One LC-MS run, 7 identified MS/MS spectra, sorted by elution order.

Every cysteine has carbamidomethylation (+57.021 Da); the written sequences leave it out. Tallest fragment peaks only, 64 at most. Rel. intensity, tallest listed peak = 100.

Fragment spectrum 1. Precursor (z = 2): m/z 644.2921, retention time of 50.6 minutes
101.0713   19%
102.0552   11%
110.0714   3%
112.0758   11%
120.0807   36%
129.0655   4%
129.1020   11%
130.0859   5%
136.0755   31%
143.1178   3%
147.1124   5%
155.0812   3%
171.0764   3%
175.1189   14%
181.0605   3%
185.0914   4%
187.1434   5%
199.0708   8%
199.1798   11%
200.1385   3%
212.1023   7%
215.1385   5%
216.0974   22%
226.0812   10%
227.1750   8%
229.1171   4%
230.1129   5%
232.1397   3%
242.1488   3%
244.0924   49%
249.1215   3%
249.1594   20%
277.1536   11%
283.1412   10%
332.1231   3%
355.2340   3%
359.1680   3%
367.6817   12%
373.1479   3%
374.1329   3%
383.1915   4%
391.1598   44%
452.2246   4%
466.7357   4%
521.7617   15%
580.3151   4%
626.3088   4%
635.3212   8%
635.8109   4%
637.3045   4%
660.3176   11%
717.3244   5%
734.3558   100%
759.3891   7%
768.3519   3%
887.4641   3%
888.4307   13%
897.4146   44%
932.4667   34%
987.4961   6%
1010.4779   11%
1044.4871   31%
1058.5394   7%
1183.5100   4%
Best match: NEFYPNAYNR
Probability: 99%
Other candidates: n/a
Molecular formula: C58H78N16O18; Precursor mass error: +1.3 ppm; Intensity explained: 59%; Protein: glucan 1,3-beta-glucosidase (MARPO_0180s0004, A0A2R6W1Y7)
Marked peaks: 102.0552 = immonium E; 120.0807 = immonium F; 136.0755 = immonium Y; 175.1189 = y1; 212.1023 = int. PN; 216.0974 = a2; 226.0812 = b2-H2O; 244.0924 = b2; 283.1412 = int. PNA; 359.1680 = y6-NH3^2; 367.6817 = y6^2; 373.1479 = b3-H2O; 374.1329 = b3-NH3; 391.1598 = b3; 452.2246 = y3; 637.3045 = y5; 717.3244 = y6-NH3; 734.3558 = y6; 897.4146 = y7; 1044.4871 = y8

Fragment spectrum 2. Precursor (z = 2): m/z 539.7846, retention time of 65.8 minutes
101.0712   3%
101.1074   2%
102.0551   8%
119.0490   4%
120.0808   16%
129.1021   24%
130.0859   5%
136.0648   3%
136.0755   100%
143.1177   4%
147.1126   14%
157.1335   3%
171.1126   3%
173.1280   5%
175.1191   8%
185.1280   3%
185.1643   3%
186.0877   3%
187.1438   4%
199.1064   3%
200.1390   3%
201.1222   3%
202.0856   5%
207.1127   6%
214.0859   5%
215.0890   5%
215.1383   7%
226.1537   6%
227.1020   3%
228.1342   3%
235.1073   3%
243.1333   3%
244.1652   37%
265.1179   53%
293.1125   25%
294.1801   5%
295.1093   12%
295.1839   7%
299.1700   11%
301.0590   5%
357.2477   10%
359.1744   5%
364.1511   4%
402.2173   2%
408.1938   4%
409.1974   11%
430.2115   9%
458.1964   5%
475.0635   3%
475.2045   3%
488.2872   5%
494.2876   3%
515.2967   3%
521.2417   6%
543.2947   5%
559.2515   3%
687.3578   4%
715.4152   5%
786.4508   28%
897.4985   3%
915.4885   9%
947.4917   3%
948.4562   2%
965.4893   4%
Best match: YEANLMLPK
Probability: 99%
Other candidates: n/a
Molecular formula: C49H79N11O14S; Precursor mass error: +1.6 ppm; Intensity explained: 66%; Protein: Dirigent protein (Mp_6g11940, A0AAF6BR28)
Marked peaks: 101.1074 = immonium K; 102.0551 = immonium E; 129.1021 = y1-H2O; 130.0859 = y1-NH3; 136.0755 = immonium Y; 147.1126 = y1; 186.0877 = int. AN; 200.1390 = int. NL-CO; 226.1537 = y2-H2O; 228.1342 = int. NL; 244.1652 = y2; 265.1179 = a2; 293.1125 = b2; 299.1700 = int. ANL; 357.2477 = y3; 359.1744 = int. NLM; 364.1511 = b3; 430.2115 = int. ANLM; 488.2872 = y4; 715.4152 = y6; 786.4508 = y7; 915.4885 = y8

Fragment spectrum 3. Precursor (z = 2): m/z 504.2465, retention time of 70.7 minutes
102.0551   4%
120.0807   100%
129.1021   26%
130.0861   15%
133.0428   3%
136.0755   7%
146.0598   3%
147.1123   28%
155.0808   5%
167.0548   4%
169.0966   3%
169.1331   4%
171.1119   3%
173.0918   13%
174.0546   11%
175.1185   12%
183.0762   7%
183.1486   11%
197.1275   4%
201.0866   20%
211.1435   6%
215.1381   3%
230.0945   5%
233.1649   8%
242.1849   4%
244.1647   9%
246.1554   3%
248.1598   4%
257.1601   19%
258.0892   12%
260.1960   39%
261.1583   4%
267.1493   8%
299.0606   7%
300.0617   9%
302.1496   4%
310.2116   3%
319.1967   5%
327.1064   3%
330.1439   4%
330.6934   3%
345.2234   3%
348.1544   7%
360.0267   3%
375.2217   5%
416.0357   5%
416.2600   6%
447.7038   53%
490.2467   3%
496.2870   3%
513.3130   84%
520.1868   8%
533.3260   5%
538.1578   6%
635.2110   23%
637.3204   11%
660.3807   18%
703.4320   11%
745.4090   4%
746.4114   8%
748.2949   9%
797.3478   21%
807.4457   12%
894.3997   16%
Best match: LPCFDDLK
Probability: 99%
Other candidates: n/a
Molecular formula: C45H70N10O14S; Precursor mass error: -0.9 ppm; Intensity explained: 52%; Protein: Isocitrate lyase (Mp_6g10540, A0AAF6BQL9)
Marked peaks: 120.0807 = immonium F; 129.1021 = y1-H2O; 130.0861 = y1-NH3; 133.0428 = immonium C(cam); 147.1123 = y1; 183.1486 = a2; 211.1435 = b2; 230.0945 = int. PC-CO; 242.1849 = y2-H2O; 258.0892 = int. PC; 260.1960 = y2; 375.2217 = y3; 447.7038 = y7^2; 490.2467 = y4; 520.1868 = int. PCFD; 538.1578 = int. CFDD; 635.2110 = int. PCFDD; 637.3204 = y5; 748.2949 = b6; 797.3478 = y6; 894.3997 = y7

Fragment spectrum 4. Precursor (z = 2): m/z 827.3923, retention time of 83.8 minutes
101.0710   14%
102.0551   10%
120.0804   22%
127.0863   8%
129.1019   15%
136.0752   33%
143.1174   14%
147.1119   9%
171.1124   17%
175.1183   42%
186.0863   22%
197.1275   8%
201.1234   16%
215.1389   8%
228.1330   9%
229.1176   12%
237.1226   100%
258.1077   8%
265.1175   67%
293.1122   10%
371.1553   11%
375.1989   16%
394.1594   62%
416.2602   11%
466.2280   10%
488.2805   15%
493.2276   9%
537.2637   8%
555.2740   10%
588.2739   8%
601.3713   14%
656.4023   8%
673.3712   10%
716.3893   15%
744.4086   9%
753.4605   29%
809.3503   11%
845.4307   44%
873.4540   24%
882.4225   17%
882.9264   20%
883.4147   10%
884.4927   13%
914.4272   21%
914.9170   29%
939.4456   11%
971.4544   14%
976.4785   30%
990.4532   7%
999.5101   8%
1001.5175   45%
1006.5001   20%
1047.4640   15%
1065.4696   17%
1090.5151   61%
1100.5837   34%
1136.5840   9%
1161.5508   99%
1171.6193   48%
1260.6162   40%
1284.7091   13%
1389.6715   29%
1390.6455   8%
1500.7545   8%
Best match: TYEVANMEDILAER
Probability: 99%
Other candidates: n/a
Molecular formula: C70H112N18O26S; Precursor mass error: -0.9 ppm; Intensity explained: 57%; Protein: glutamate synthase (ferredoxin) (AXG93_3217s1470, A0A176VWF3)
Marked peaks: 102.0551 = immonium E; 136.0752 = immonium Y; 143.1174 = int. VA-CO; 171.1124 = int. VA; 175.1183 = y1; 186.0863 = int. AN; 201.1234 = int. EV-CO; 229.1176 = int. EV; 237.1226 = a2; 265.1175 = b2; 293.1122 = int. YE; 375.1989 = y3; 394.1594 = b3; 488.2805 = y4; 493.2276 = b4; 601.3713 = y5; 716.3893 = y6; 809.3503 = b7; 845.4307 = y7; 976.4785 = y8; 1090.5151 = y9; 1161.5508 = y10; 1260.6162 = y11; 1389.6715 = y12

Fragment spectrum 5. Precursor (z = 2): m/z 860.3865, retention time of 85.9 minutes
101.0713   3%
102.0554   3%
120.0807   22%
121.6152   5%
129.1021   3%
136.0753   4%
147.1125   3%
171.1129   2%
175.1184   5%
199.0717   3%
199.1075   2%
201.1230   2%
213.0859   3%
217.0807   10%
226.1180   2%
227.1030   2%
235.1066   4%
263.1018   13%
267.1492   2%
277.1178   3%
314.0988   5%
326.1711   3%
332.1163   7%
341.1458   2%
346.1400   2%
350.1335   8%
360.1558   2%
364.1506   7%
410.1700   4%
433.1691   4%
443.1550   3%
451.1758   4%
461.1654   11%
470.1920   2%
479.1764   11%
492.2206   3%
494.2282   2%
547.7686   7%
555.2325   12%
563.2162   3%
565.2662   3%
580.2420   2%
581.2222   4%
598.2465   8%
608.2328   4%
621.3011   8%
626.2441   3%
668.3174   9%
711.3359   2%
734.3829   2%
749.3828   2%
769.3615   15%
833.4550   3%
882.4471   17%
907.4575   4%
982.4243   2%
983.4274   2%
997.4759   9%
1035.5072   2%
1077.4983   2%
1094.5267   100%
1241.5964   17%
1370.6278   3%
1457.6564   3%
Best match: FDSEFPDLTIGCYR
Probability: 99%
Other candidates: n/a
Molecular formula: C77H110N18O25S; Precursor mass error: -1.5 ppm; Intensity explained: 78%
Marked peaks: 102.0554 = immonium E; 120.0807 = immonium F; 136.0753 = immonium Y; 171.1129 = int. IG; 175.1184 = y1; 199.0717 = int. SE-H2O; 213.0859 = int. PD; 217.0807 = int. SE; 235.1066 = a2; 263.1018 = b2; 277.1178 = int. EF; 326.1711 = int. PDL; 346.1400 = int. SEF-H2O; 350.1335 = b3; 360.1558 = int. FPD; 364.1506 = int. SEF; 461.1654 = b4-H2O; 479.1764 = b4; 547.7686 = y9^2; 555.2325 = y4; 598.2465 = a5; 608.2328 = b5-H2O; 621.3011 = y10^2; 626.2441 = b5; 668.3174 = y5; 769.3615 = y6; 882.4471 = y7; 997.4759 = y8; 1077.4983 = y9-NH3; 1094.5267 = y9; 1241.5964 = y10; 1370.6278 = y11; 1457.6564 = y12

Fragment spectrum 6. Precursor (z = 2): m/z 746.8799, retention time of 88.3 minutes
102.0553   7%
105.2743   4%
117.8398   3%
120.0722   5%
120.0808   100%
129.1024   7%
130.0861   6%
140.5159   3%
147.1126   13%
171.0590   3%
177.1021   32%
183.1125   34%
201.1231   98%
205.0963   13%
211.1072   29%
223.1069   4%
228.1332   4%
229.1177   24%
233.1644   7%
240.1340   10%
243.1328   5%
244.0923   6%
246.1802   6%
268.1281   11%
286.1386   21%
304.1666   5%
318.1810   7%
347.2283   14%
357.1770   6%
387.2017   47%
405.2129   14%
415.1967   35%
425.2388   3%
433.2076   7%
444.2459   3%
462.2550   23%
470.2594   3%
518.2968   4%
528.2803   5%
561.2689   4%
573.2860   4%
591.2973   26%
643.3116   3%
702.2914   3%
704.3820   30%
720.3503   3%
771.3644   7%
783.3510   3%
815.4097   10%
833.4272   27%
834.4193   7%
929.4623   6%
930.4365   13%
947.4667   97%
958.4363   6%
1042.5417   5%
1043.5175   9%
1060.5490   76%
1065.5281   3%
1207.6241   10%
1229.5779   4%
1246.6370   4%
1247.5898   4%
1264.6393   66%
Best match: EVGFLNELEDTVK
Probability: 99%
Other candidates: n/a
Molecular formula: C66H105N15O24; Precursor mass error: -0.3 ppm; Intensity explained: 85%
Marked peaks: 102.0553 = a1; 120.0808 = immonium F; 129.1024 = y1-H2O; 130.0861 = y1-NH3; 147.1126 = y1; 177.1021 = int. GF-CO; 201.1231 = a2; 205.0963 = int. GF; 211.1072 = b2-H2O; 228.1332 = int. LN; 229.1177 = b2; 243.1328 = int. EL; 244.0923 = int. NE; 246.1802 = y2; 268.1281 = b3-H2O; 286.1386 = b3; 304.1666 = int. VGF; 318.1810 = int. GFL; 347.2283 = y3; 357.1770 = int. LNE; 405.2129 = a4; 415.1967 = b4-H2O; 433.2076 = b4; 444.2459 = y4-H2O; 462.2550 = y4; 470.2594 = int. LNEL; 528.2803 = b5-H2O; 573.2860 = y5-H2O; 591.2973 = y5; 643.3116 = b6-NH3; 704.3820 = y6; 771.3644 = b7-H2O; 815.4097 = y7-H2O; 833.4272 = y7; 929.4623 = y8-H2O; 930.4365 = y8-NH3; 947.4667 = y8; 1042.5417 = y9-H2O; 1043.5175 = y9-NH3; 1060.5490 = y9; 1207.6241 = y10; 1246.6370 = y11-H2O; 1264.6393 = y11

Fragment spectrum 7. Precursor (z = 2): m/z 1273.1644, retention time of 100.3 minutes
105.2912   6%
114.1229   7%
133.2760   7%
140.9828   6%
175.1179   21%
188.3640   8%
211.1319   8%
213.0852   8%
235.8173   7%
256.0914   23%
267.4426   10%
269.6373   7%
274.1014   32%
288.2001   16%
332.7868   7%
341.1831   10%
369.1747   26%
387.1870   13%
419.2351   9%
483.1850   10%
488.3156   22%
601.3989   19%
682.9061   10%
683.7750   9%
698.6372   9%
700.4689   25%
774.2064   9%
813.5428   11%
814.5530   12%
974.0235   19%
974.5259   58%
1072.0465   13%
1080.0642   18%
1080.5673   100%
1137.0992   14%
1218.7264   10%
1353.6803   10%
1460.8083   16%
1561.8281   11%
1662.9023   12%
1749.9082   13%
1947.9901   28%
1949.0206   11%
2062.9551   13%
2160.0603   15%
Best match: DGTLPDPTSTTNQEFQIVLSILR
Probability: 90%
Other candidates: n/a
Molecular formula: C111H181N29O39; Precursor mass error: +2.8 ppm; Intensity explained: 34%; Protein: Adenosylhomocysteinase (AXG93_4360s1170, A0A176W2L4)
Marked peaks: 175.1179 = y1; 256.0914 = b3-H2O; 274.1014 = b3; 288.2001 = y2; 369.1747 = b4-H2O; 387.1870 = b4; 488.3156 = y4; 601.3989 = y5; 700.4689 = y6; 813.5428 = y7; 974.0235 = y17^2; 1080.0642 = y19^2

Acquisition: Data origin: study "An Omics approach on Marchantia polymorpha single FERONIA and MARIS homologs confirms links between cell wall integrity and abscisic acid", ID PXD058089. The sample analysed here came from Marchantia polymorpha. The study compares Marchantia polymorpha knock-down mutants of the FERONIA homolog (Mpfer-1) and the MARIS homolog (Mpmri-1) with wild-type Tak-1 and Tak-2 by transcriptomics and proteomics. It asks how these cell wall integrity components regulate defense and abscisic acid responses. Recorded for this sample: run type: fraction series; material: thallus with rhizoids; pooled conditions: Tak-1, Tak-2, Mpfer-1, Mpmri-1; extract: strong cation exchange fractionation; fraction: SCX fraction 7. Enzymatic digestion was performed using trypsin. Instrument used: Q Exactive Plus. Fragmentation used: HCD.